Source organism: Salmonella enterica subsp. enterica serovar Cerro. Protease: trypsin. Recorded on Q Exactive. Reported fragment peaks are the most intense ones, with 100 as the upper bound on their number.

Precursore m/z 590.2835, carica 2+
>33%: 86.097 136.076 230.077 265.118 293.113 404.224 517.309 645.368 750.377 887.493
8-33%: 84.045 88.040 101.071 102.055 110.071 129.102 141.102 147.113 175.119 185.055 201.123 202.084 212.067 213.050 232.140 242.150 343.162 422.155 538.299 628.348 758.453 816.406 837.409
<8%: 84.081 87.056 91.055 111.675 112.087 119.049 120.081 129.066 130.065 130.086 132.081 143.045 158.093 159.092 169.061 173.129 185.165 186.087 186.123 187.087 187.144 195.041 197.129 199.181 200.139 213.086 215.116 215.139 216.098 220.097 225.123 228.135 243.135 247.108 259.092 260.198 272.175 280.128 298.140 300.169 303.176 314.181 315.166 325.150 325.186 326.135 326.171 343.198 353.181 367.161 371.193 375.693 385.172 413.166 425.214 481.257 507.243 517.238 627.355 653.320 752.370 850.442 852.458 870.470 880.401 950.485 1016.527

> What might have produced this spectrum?
DNLSPDLSYR (99%)

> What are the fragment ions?
Imm-L/I (86.097) | Imm-N (87.056) | a1 (88.040) | Imm-R-NH3 (112.087) | Imm-Y (136.076) | y1-NH3 (158.093) | int LS-CO (173.129) | y1 (175.119) | int NL-CO (200.139) | int LS (201.123) | a2 (202.084) | b2-H2O (212.067) | b2-NH3 (213.050) | int PD (213.086) | int NL (228.135) | b2 (230.077) | a3 (315.166) | b3-H2O (325.150) | b3-NH3 (326.135) | int PDL (326.171) | b3 (343.162) | y6++ (375.693) | b4-NH3 (413.166) | y3 (425.214) | y4 (538.299) | y5 (653.320) | y6 (750.377) | y7 (837.409) | y8 (950.485)
Apparently also in the isolation window: YEELQITAGR, charge 2, m/z 590.30; its peaks: y2 (232.140) | b2 (293.113) | y3 (303.176) | y4 (404.224) | b3 (422.155) | y5 (517.309) | y6 (645.368) | y7 (758.453) | y8 (887.493)